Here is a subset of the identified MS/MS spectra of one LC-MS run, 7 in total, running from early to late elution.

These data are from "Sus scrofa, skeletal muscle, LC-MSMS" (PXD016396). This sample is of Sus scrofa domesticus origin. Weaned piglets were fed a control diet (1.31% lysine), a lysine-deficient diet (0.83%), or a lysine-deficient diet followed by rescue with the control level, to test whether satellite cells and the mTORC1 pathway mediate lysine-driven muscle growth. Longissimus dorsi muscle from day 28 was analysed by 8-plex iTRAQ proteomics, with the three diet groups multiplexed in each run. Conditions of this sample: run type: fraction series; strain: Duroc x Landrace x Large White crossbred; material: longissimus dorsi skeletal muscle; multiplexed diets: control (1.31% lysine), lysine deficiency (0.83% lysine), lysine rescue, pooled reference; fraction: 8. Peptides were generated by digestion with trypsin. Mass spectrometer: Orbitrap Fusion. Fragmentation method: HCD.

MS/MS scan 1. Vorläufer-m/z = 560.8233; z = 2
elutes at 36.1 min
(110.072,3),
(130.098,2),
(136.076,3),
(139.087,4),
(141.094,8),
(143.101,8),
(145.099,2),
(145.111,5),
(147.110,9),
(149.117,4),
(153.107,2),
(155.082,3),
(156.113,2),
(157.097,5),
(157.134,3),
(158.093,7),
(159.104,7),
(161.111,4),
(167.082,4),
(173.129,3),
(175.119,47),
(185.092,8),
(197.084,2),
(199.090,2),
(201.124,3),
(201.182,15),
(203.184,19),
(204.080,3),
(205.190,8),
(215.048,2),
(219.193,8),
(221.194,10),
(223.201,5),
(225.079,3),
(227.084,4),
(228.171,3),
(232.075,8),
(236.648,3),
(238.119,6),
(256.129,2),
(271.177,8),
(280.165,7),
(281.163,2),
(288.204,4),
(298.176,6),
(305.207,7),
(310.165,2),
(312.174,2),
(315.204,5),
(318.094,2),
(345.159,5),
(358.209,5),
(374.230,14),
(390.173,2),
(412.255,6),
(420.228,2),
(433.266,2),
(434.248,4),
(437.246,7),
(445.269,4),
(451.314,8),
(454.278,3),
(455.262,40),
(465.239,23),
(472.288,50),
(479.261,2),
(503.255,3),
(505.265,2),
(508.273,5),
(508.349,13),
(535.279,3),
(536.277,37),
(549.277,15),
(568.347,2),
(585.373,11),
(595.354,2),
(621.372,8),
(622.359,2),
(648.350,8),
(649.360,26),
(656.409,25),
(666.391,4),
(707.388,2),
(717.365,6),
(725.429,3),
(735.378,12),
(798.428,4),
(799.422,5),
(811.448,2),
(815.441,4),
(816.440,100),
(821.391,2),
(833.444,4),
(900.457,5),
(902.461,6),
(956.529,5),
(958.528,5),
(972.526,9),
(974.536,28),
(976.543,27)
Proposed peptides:
1. (itraq8)-C(cam)AIPSLR: 0.90
Order taken from the database: P4-S5
Identified fragments: y4 = 472.288, y1 = 175.119, y4-NH3 = 455.262, b2 = 536.277, b3 = 649.360, y6 = 656.409, b1 = 465.239, y5 = 585.373, y2-NH3 = 271.177, a3 = 621.372, y1-NH3 = 158.093, int(IPS-H2O) = 280.165, a1 = 437.246, int(IPS) = 298.176, y3-NH3 = 358.209, y2 = 288.204, b5 = 833.444, b5-H2O = 815.441, y4++ = 236.648, y4-H2O = 454.278, y5-NH3 = 568.347

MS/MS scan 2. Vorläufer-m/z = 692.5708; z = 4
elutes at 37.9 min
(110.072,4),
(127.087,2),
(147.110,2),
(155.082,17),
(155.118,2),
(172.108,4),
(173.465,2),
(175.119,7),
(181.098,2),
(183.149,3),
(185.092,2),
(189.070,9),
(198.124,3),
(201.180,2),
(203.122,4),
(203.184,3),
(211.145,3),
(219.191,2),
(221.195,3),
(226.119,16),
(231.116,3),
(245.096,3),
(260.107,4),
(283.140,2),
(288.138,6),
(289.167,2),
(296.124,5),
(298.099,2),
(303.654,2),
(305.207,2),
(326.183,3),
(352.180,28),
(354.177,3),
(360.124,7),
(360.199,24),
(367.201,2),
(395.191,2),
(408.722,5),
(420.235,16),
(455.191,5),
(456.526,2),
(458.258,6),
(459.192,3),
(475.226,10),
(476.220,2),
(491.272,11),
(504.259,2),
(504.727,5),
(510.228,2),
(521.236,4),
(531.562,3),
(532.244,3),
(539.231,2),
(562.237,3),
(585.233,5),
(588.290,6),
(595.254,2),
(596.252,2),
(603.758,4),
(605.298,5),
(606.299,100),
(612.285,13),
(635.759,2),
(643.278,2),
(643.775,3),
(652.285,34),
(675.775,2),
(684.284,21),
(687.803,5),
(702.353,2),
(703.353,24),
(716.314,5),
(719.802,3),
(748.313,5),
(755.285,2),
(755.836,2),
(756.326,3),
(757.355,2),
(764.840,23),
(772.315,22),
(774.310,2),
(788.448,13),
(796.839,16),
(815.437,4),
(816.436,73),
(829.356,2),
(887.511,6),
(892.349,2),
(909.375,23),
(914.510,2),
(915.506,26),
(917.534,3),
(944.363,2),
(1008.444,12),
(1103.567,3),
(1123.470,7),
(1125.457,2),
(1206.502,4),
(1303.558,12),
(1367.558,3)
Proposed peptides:
1. (itraq8)-DADPLVMGAPGAPM(ox)DVHC(cam)HDANR isolated at M+1: 0.90
2. (itraq8)-DADPLVMGAPGAP(ox)MDVHC(cam)HDANR isolated at M+1: 0.05
Order taken from the database: M7-G8, A21-N22
Identified fragments, taking the likeliest candidate: b3 = 606.299, b5 = 816.436, y11-CH4SO++ = 652.285, b6 = 915.506, b4 = 703.353, y3 = 360.199, y7 = 909.375, y14-CH4SO++ = 764.840, y6 = 772.315, y11++ = 684.284, int(PG) = 155.082, int(GAP) = 226.119, y14++ = 796.839, b1 = 420.235, y5 = 612.285, a5 = 788.448, y8 = 1008.444, y11-CH4SO = 1303.558, b2 = 491.272, y4 = 475.226, int(MG) = 189.070, y1 = 175.119, y9 = 1123.470, int(PM(ox)D) = 360.124, a6 = 887.511, int(VMG) = 288.138, b3-H2O = 588.290, y13-CH4SO++ = 716.314, y8++ = 504.727, y12-CH4SO++ = 687.803, y7++ = 455.191, int(PGAPM(ox)D) = 585.233, y13++ = 748.313, y10-CH4SO++ = 603.758, int(VM-CO) = 203.122, int(MGA) = 260.107, y10-CH4SO = 1206.502, Imm-H = 110.072, y11 = 1367.558, int(PL-CO) = 183.149, y14+++ = 531.562, y12++ = 719.802, y9++ = 562.237, int(PM(ox)) = 245.096, int(VM) = 231.116, b8 = 1103.567, int(PM(ox)DV) = 459.192, int(PL) = 211.145, int(PG-CO) = 127.087, y6-NH3 = 755.285, int(GAPG) = 283.140, y7-NH3 = 892.349, int(HC(cam)) = 298.099, y10++ = 635.759, int(PM(ox)DVH) = 596.252, y11-NH3++ = 675.775, y5-NH3 = 595.254, y11+++ = 456.526

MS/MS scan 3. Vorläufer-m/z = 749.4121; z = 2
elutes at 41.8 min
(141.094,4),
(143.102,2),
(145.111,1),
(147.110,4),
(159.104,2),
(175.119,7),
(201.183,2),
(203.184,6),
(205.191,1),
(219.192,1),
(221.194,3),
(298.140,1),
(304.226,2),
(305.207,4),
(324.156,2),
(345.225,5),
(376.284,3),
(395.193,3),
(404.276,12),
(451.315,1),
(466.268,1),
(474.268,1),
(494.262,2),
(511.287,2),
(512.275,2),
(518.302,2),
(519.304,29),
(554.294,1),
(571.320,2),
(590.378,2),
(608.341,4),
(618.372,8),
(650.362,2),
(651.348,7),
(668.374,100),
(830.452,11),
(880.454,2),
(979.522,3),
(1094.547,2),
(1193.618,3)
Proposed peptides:
1. (itraq8)-VDVPDPPEAVR: 0.99
Order taken from the database: P4-D5, A9-V10
Identified fragments: y6 = 668.374, b2 = 519.304, b1 = 404.276, b5 = 830.452, b3 = 618.372, y6-NH3 = 651.348, y1 = 175.119, y3 = 345.225, y9 = 979.522, a1 = 376.284, int(PPEA) = 395.193, int(PPEAV) = 494.262, y6-H2O = 650.362, a3 = 590.378, int(PPE) = 324.156, y8 = 880.454, y10 = 1094.547, y5 = 571.320, int(PEA) = 298.140, y4 = 474.268, y5-NH3 = 554.294

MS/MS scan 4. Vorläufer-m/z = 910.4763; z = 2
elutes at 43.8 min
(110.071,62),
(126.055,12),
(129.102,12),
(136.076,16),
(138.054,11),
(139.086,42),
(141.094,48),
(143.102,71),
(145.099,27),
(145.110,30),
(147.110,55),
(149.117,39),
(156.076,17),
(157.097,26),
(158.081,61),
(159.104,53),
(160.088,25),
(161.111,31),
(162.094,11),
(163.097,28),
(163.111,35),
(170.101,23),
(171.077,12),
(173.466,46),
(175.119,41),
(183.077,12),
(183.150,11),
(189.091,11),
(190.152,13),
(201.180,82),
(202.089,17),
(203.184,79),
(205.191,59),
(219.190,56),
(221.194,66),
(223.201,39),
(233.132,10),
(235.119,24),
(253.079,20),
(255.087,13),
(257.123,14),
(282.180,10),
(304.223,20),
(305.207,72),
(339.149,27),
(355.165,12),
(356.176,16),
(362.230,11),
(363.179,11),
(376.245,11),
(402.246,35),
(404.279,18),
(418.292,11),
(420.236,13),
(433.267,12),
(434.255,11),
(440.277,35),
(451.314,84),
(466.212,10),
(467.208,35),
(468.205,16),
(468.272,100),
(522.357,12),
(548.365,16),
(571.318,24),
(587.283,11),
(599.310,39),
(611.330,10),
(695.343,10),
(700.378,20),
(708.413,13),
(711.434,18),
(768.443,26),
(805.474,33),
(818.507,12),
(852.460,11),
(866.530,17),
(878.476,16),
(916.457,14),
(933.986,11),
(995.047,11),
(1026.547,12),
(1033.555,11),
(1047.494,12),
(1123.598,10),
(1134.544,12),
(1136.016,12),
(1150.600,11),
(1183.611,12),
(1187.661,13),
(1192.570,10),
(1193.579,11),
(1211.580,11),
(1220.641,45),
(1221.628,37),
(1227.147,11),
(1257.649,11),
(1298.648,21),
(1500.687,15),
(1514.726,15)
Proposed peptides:
1. (itraq8)-YMPPEEGPYK(itraq8) isolated at M+1: 0.99
Order taken from the database: P8-Y9
Identified fragments: b1 = 468.272, y1 = 451.314, y8 = 1220.641, b2 = 599.310, a1 = 440.277, y4 = 768.443, a2 = 571.318, y3 = 711.434, Imm-Y = 136.076, y6 = 1026.547, y7 = 1123.598

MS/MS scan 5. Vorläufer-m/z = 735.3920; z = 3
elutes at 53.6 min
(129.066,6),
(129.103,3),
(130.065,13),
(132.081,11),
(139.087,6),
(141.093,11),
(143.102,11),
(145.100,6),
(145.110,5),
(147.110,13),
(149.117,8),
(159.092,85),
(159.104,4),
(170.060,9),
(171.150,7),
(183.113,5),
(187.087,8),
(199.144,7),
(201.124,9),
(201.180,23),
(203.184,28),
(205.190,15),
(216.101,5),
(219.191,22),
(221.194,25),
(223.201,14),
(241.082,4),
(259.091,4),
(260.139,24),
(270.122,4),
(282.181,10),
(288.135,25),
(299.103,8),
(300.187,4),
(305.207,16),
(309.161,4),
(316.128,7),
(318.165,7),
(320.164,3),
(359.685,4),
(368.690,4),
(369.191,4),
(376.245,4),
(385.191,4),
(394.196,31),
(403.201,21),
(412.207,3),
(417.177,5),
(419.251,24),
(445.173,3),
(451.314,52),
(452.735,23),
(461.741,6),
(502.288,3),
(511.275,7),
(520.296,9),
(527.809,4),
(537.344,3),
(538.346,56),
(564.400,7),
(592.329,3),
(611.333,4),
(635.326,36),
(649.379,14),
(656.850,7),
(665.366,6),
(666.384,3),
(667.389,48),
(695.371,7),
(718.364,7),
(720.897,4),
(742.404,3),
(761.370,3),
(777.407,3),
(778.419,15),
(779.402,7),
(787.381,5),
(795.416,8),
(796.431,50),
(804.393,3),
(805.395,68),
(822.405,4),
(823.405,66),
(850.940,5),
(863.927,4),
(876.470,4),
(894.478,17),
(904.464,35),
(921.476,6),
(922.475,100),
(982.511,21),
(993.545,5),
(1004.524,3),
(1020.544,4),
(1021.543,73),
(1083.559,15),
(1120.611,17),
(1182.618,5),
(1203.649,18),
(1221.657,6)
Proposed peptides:
1. (itraq8)-NTDTSVVVTWEESK(itraq8) isolated at M+1: 0.99
Order taken from the database: T4-S5
Identified fragments: b6 = 922.475, Imm-W = 159.092, b7 = 1021.543, b5-H2O = 805.395, b5 = 823.405, y2 = 538.346, y1 = 451.314, y4 = 796.431, y3 = 667.389, b3 = 635.326, b6-H2O = 904.464, int(TW) = 288.135, b1 = 419.251, int(TW-CO) = 260.139, y5 = 982.511, b9-H2O = 1203.649, a6 = 894.478, b8 = 1120.611, y4-H2O = 778.419, y6 = 1083.559, y3-H2O = 649.379, int(VVT-H2O) = 282.181, int(VT) = 201.124, b2 = 520.296, a5 = 795.416, int(WE) = 316.128, int(VV-CO) = 171.150, b4-H2O = 718.364, y4-NH3 = 779.402, int(VV) = 199.144, b9 = 1221.657, int(VT-H2O) = 183.113, int(TWE) = 417.177, y7 = 1182.618, a7 = 993.545, int(VVT) = 300.187, int(EE-H2O) = 241.082, int(TW-H2O) = 270.122, int(EE) = 259.091, b7-NH3 = 1004.524, b2-H2O = 502.288, int(WEE) = 445.173

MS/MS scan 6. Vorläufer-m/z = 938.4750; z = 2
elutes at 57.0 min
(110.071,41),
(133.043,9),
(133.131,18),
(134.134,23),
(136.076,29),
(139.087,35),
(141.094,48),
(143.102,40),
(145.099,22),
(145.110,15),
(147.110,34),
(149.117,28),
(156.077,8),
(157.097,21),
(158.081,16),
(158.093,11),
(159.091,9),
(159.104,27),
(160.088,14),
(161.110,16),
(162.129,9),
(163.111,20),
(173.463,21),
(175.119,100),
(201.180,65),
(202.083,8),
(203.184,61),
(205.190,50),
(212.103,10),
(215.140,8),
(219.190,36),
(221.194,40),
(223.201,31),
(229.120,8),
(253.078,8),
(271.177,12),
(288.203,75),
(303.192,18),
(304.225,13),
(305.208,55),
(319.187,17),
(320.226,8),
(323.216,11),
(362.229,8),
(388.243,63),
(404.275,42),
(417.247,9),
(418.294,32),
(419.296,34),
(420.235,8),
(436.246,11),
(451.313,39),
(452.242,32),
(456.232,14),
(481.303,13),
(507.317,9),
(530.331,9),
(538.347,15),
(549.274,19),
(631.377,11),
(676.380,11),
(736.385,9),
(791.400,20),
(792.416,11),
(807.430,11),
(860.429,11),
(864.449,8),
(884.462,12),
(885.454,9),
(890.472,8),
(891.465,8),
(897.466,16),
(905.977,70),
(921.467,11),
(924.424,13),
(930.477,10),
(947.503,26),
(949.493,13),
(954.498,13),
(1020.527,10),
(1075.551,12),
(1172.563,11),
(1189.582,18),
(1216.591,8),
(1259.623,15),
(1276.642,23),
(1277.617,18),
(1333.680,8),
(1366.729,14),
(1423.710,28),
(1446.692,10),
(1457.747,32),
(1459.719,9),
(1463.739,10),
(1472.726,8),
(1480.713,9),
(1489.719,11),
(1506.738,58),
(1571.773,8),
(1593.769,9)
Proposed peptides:
1. (itraq8)-M(ox)FSNQGVC(cam)TLEIR isolated at M+1: 0.99
Order taken from the database: none
Identified fragments: y1 = 175.119, y2 = 288.203, p-CH4SO++ = 905.977, b1 = 452.242, y12 = 1423.710, y8 = 947.503, y11 = 1276.642, y6 = 791.400, y10 = 1189.582, y11-NH3 = 1259.623, y9 = 1075.551, y2-NH3 = 271.177, y5 = 631.377, b6-CH4SO = 921.467, y1-NH3 = 158.093, y10-NH3 = 1172.563, y8-NH3 = 930.477, Imm-C(cam) = 133.043, y3 = 417.247, y4 = 530.331, y7 = 890.472, b5-CH4SO = 864.449

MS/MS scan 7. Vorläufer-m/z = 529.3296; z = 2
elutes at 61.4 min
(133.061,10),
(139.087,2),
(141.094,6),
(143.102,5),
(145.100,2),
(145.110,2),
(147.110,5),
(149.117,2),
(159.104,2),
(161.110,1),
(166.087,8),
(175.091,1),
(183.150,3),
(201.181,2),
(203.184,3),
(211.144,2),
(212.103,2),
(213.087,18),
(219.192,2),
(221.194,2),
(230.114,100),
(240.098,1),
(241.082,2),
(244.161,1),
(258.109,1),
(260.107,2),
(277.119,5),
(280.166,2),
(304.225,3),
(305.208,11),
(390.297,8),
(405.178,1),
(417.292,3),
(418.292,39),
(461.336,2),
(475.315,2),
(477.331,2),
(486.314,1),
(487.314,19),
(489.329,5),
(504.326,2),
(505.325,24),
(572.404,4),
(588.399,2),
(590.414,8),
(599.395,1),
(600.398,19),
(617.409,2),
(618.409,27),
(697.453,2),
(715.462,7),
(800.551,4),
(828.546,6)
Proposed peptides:
1. (itraq8)-ISLPLPN: 0.98
Order taken from the database: none
Identified fragments: y2 = 230.114, b1 = 418.292, b3 = 618.409, b2 = 505.325, b3-H2O = 600.398, b2-H2O = 487.314, y2-NH3 = 213.087, y1 = 133.061, a1 = 390.297, a3 = 590.414, b4 = 715.462, b5 = 828.546, a5 = 800.551, int(LP-CO) = 183.150, a2 = 477.331, y2-H2O = 212.103, int(LP) = 211.144, b4-H2O = 697.453